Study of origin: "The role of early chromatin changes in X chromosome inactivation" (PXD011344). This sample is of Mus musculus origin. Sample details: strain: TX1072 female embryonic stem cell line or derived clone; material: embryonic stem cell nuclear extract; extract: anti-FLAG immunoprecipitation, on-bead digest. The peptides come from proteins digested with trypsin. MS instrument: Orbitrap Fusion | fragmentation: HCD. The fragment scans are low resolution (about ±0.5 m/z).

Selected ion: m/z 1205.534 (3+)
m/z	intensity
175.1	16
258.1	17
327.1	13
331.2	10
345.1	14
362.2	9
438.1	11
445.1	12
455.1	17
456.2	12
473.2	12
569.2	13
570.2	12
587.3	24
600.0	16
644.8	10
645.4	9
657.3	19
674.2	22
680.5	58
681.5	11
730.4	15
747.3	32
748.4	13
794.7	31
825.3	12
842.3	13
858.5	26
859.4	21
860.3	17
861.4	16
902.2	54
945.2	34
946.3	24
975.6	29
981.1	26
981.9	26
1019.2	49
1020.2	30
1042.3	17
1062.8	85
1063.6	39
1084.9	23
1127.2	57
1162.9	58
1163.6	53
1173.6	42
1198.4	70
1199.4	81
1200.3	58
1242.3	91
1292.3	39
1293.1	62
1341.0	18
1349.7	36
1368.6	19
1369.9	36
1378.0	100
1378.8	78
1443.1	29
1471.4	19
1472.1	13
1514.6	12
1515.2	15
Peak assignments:
mz,ion
175.1,y1 +R
747.3,y7
1019.2,y18^2
1062.8,y19^2 +S
1162.9,y21^2 +AE
1198.4,y22^2 +A
1242.3,y23^2 +S
1293.1,y24^2 +T
1349.7,y25^2 +N
1378.0,y26^2 +G
1443.1,y27^2 +E
1471.4,y28^2 +G
1514.6,y29^2 +S
258.1,b3 +AAD
345.1,b4 +S
473.2,b5 +Q
587.3,b6 +N
674.2,b7 +S
858.5,y8-H2O
327.1,b4-H2O
455.1,b5-H2O
569.2,b6-H2O
657.3,b7-NH3
842.3,b9-H2O
445.1,y4-NH3 or a5
730.4,y7-NH3 or y13^2
748.4,y7+i
Peptide: AADSQNSGEGNTSAAESSFSQEVAREQQ[Deamidated]PTSASER, uncertain; or AADSQNSGEGNTSAAESSFSQEVAREQQPTSASER selected as M+1, outside chance; or AADSQNSGEGNTSAAESSFSQEVAREQ[Deamidated]QPTSASER, outside chance; or AADSQNSGEGNTSAAESSFSQ[Deamidated]EVAREQQPTSASER, outside chance